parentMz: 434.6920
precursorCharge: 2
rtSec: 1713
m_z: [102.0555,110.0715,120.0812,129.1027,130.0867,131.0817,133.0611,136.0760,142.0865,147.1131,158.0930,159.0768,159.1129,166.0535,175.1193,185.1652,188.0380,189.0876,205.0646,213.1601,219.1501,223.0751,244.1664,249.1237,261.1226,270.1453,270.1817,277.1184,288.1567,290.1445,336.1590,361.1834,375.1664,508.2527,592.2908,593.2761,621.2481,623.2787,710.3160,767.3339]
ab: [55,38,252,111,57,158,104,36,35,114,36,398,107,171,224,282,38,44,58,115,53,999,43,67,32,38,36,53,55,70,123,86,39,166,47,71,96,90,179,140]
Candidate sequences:
  TGSDFADR, 99%
Modifications: none
Chemical formula: C35H53N11O15
Calculated monoisotopic mass: 867.3723 Da
Mass error: -3.2 ppm
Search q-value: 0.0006
Protein: DNA polymerase delta subunit 2 (POLD2, A0A8V0Z2P7)
Location: 87-94
Organism: Gallus gallus
Neutral mass: 867.369 Da
Peak annotations: 120.0812 = F immonium, 131.0817 = a2, 158.0930 = y1-NH3, 159.0768 = b2, 175.1193 = y1, 290.1445 = y2, 361.1834 = y3, 375.1664 = y7-H2O++, 508.2527 = y4, 623.2787 = y5, 710.3160 = y6, 767.3339 = y7

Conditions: The sample: organism: Gallus gallus; fraction: high-pH fraction 7. Proteolysis: trypsin. Which instrument and fragmentation? Q Exactive and HCD.